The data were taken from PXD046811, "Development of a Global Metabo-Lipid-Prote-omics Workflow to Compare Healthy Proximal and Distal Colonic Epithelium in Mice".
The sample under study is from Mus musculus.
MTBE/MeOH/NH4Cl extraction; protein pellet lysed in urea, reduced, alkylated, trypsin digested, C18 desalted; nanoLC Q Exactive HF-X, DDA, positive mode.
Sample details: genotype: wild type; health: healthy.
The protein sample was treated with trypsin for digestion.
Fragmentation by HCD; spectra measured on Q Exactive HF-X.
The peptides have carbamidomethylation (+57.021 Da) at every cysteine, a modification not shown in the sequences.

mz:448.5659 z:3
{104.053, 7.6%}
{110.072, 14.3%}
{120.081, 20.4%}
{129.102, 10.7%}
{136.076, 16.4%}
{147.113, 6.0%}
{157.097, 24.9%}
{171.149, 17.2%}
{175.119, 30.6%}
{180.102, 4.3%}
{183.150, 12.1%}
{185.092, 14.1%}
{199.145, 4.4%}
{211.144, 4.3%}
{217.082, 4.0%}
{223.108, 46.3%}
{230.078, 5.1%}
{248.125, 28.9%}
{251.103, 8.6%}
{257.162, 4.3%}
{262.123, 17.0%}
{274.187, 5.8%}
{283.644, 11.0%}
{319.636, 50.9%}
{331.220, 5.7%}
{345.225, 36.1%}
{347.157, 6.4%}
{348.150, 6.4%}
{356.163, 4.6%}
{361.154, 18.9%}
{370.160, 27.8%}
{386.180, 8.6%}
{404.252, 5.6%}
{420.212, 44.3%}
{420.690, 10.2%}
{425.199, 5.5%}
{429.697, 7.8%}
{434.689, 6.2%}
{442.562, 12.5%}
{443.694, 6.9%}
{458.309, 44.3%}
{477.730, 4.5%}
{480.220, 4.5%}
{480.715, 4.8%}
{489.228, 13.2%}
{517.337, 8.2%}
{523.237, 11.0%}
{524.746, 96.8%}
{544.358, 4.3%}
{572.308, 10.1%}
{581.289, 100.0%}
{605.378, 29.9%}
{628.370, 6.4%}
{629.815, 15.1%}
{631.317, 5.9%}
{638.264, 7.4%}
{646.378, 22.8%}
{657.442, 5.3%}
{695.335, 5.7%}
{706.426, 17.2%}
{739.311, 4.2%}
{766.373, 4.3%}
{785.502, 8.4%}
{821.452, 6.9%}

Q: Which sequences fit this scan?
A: NRDHDTFLAVR (high, 99%)

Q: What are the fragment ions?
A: {"175.119": "y1", "274.187": "y2", "345.225": "y3", "458.309": "y4", "605.378": "y5", "706.426": "y6", "821.452": "y7", "386.180": "b3", "523.237": "b4", "262.123": "b4^2", "638.264": "b5", "319.636": "b5^2", "739.311": "b6", "370.160": "b6^2", "443.694": "b7^2", "257.162": "y2-NH3", "361.154": "b6-H2O^2", "434.689": "b7-H2O^2", "442.562": "prec-H2O^3", "110.072": "imm(H)", "120.081": "imm(F)"}

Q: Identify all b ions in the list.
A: b3, b4, b5, b6 and b7.